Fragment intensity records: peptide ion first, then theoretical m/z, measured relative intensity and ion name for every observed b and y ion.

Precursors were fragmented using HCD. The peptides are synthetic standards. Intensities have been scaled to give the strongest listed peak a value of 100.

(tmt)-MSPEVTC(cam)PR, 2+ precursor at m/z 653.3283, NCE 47
175.119/54 y_1 | 272.172/55 y_2 | 361.211/73 b_1
432.202/17 y_3 | 448.243/78 b_2 | 533.250/16 y_4
632.318/31 y_5 | 674.338/100 b_4 | 761.361/5 y_6
773.406/22 b_5 | 858.414/22 y_7 | 874.454/6 b_6
945.446/12 y_8

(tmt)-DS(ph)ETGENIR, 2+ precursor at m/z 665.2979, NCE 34
175.119/88 y_1 | 288.203/19 y_2 | 345.197/100 b_1
402.246/54 y_3 | 512.195/16 b_2 | 531.289/14 y_4
588.310/24 y_5 | 641.238/8 b_3 | 689.358/46 y_6
742.286/6 b_4 | 818.400/63 y_7 | 928.350/21 b_6
985.399/13 y_8 | 1042.393/21 b_7 | 1155.477/8 b_8

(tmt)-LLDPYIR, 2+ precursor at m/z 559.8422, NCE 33
175.119/10 y_1 | 343.254/5 b_1 | 456.338/3 b_2
548.319/100 y_4 | 571.365/92 b_3 | 668.418/2 b_4
776.430/1 y_6 | 831.481/5 b_5 | 944.565/1 b_6

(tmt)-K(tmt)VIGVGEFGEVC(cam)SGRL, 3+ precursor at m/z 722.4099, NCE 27
132.102/3 y_1 | 294.218/14 b_1^2 | 343.752/41 b_2^2
345.224/3 y_3 | 400.294/75 b_3^2 | 428.805/47 b_4^2
432.257/11 y_4 | 478.339/72 b_5^2 | 506.850/27 b_6^2
512.748/7 y_9^2 | 571.371/100 b_7^2 | 587.428/7 b_1
592.287/25 y_5 | 644.905/52 b_8^2 | 673.416/28 b_9^2
686.497/5 b_2 | 691.356/34 y_6 | 737.937/71 b_10^2
787.471/31 b_11^2 | 799.581/5 b_3 | 856.602/4 b_4
867.487/6 b_12^2 | 877.420/30 y_8 | 1024.488/16 y_9
1210.552/21 y_11 | 1366.642/16 y_13 | 1479.726/4 y_14

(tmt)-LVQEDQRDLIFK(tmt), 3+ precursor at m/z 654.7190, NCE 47
343.254/100 b_1 | 376.276/48 y_1 | 442.323/53 b_2
510.824/2 y_6^2 | 523.344/55 y_2 | 549.809/2 b_7^2
570.381/24 b_3 | 574.853/20 y_7^2 | 607.322/7 b_8^2
636.428/15 y_3 | 663.864/2 b_9^2 | 699.424/13 b_4
749.512/9 y_4 | 810.451/1 y_11^2 | 814.451/25 b_5
864.539/6 y_5 | 942.509/3 b_6

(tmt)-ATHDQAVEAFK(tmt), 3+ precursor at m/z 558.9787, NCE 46
270.161/50 b_3^2 | 301.207/28 b_1 | 327.674/100 b_4^2
376.276/43 y_1 | 391.703/61 b_5^2 | 402.255/60 b_2
427.222/10 b_6^2 | 523.344/25 y_2 | 539.314/18 b_3
594.381/23 y_3 | 654.341/57 b_4 | 723.424/16 y_4
782.399/5 b_5 | 822.492/4 y_5 | 853.437/2 b_6
893.529/1 y_6

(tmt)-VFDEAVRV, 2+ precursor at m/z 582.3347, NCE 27
118.086/2 y_1 | 274.187/4 y_2 | 329.239/33 b_1
373.256/2 y_3 | 444.293/22 y_4 | 476.307/5 b_2
523.795/53 b_7^2 | 591.334/100 b_3 | 688.362/3 y_6
720.377/25 b_4 | 791.414/15 b_5 | 835.431/16 y_7
890.482/12 b_6

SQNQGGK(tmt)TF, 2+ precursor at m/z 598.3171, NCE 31
166.086/3 y_1 | 216.098/40 b_2 | 267.134/6 y_2
330.141/10 b_3 | 433.750/2 y_6^2 | 458.199/4 b_4
490.772/4 y_7^2 | 515.778/2 b_8^2 | 624.392/6 y_3
681.413/24 y_4 | 738.435/100 y_5 | 866.493/25 y_6
980.536/43 y_7

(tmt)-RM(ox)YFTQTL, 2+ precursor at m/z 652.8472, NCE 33
132.102/21 y_1 | 233.150/86 y_2 | 361.208/8 y_3
386.271/9 b_1 | 422.223/11 b_4^2 | 462.256/5 y_4
472.747/28 b_5^2 | 536.776/100 b_6^2 | 587.300/92 b_7^2
696.370/5 b_3 | 843.438/11 b_4 | 944.486/11 b_5
1072.545/16 b_6

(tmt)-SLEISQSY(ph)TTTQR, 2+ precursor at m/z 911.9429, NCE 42
175.119/58 y_1 | 303.178/14 y_2 | 317.202/72 b_1
404.225/14 y_3 | 430.286/32 b_2 | 505.273/11 y_4
559.329/100 b_3 | 606.321/6 y_5 | 672.413/37 b_4
759.445/22 b_5 | 887.504/15 b_6 | 936.382/10 y_7
974.536/10 b_7 | 1151.473/9 y_9

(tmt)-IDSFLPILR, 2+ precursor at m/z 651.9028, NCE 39
175.119/95 y_1 | 288.203/8 y_2 | 343.254/24 b_1
401.287/1 y_3 | 458.281/59 b_2 | 498.340/22 y_4
545.313/18 b_3 | 611.424/9 y_5 | 692.382/69 b_4
758.492/6 y_6 | 805.466/100 b_5 | 845.524/69 y_7
902.518/9 b_6 | 960.551/32 y_8 | 1015.603/22 b_7
1128.687/9 b_8

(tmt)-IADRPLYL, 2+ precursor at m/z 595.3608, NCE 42
132.102/9 y_1 | 295.165/60 y_2 | 343.213/54 b_4^2
343.254/70 b_1 | 391.740/10 b_5^2 | 408.249/1 y_3
414.291/59 b_2 | 448.282/16 b_6^2 | 505.302/21 y_4
529.318/100 b_3 | 529.813/9 b_7^2 | 661.403/51 y_5
685.419/4 b_4 | 776.430/6 y_6 | 847.467/30 y_7

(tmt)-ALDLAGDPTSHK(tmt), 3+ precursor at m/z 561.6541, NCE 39
257.171/55 y_2^2 | 300.687/48 y_3^2 | 301.207/15 b_1
351.211/25 y_4^2 | 376.276/91 y_1 | 399.737/80 y_5^2
414.291/16 b_2 | 457.251/3 y_6^2 | 485.761/2 y_7^2
513.335/54 y_2 | 521.280/2 y_8^2 | 529.318/100 b_3
577.822/2 y_9^2 | 600.367/53 y_3 | 642.402/58 b_4
701.414/23 y_4 | 713.440/21 b_5 | 770.461/16 b_6
798.467/18 y_5 | 885.488/96 b_7 | 913.494/1 y_6
970.516/3 y_7 | 1041.553/1 y_8 | 1083.588/1 b_9